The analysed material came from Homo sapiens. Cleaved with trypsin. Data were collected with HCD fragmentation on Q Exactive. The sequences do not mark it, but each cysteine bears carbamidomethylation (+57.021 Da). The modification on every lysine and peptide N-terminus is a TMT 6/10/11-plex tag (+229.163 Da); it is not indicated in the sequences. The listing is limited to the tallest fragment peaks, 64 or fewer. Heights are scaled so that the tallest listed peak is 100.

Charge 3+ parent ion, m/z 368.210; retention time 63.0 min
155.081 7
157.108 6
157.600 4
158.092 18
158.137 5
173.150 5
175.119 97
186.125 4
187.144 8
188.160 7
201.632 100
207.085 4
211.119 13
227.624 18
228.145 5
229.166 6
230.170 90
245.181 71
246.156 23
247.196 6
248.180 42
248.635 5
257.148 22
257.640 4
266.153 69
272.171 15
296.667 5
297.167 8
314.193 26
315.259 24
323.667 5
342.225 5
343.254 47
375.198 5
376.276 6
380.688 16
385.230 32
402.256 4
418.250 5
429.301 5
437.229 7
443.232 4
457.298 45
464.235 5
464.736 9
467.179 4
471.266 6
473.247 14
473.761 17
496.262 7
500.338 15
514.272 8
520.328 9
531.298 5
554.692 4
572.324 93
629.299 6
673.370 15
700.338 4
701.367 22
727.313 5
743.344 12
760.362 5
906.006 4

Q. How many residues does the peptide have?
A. Number of residues: 7.

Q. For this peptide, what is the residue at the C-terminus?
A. That is arginine (R).

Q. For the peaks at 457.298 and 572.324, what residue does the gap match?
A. Peak-to-peak difference 115.026; matches aspartate (D), residue mass 115.027.

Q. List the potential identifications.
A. LNDEARR (98%)

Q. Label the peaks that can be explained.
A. 175.12: y1 +R; 402.26: y3 +AR; 201.63: y3^2+; 531.30: y4 +E; 266.15: y4^2+; 323.67: y5^2+ +D; 760.36: y6 +N; 380.69: y6^2+; 343.25: b1 +L; 457.30: b2 +N; 572.32: b3 +D; 701.37: b4 +E; 157.11: y1-H2O; 158.09: y1-NH3; 314.19: y2-NH3; 157.60: y2-NH3^2+; 385.23: y3-NH3; 514.27: y4-NH3; 257.15: y4-H2O^2+; 257.64: y4-NH3^2+; 629.30: y5-NH3; 743.34: y6-NH3; 315.26: a1; 429.30: a2; 673.37: a4; 228.15: int(AR); 230.17: intact tag

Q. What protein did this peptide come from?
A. Protein FAM3C (FAM3C, Q92520), residues 157 to 163.

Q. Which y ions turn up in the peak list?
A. y1, y3, y4, y5 and y6.

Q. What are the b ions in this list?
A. b1, b2, b3 and b4.